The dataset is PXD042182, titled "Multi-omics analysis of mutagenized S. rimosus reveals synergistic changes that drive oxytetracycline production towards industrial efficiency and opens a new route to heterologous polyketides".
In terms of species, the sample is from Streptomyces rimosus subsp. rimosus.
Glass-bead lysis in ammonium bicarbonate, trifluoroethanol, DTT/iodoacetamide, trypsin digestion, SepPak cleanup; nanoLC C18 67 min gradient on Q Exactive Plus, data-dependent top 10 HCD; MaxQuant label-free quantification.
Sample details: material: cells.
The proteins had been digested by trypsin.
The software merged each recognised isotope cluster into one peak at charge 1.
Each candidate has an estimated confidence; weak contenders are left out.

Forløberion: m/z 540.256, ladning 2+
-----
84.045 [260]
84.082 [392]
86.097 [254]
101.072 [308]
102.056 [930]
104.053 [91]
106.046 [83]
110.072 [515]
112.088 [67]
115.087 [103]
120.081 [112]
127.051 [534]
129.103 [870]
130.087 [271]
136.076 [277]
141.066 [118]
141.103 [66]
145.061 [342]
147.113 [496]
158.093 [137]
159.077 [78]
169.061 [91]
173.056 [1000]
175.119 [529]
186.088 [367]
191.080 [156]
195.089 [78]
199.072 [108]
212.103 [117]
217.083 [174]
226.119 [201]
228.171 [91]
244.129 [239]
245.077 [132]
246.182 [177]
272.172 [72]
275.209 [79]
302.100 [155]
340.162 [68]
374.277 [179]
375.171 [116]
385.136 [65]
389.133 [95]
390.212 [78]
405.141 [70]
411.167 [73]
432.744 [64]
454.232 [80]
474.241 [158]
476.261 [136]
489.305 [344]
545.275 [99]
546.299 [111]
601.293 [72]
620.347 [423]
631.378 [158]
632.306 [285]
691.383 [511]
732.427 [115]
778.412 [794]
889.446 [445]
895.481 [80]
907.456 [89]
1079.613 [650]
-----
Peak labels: 147.113 = y1; 246.182 = y2; 374.277 = y3; 489.305 = y4; 620.347 = y5; 691.383 = y6; 778.412 = y7; 907.456 = y8; 454.232 = y8^2+; 173.056 = b2; 302.100 = b3; 389.133 = b4; 129.103 = y1-H2O; 130.087 = y1-NH3; 228.171 = y2-H2O; 889.446 = y8-H2O; 145.061 = a2; 375.171 = int MDK; 474.241 = int MDKV; 84.045 = Imm-E-H2O; 84.082 = Imm-K-NH3; 102.056 = Imm-E; 104.053 = Imm-M
Top candidate: GDESAMDKVK
Posterior probability: 99%
Chemical formula: C43H74N12O18S | Theoretical neutral mass: 1078.4965 Da | Share of listed intensity explained: 54% | Bond coverage: 8 of 9 | Source protein: CsbD-like protein (SRIMR7_35030, A0ABY3ZD14) | Neutral mass: 1078.497 Da | Order taken from the database: G1-D2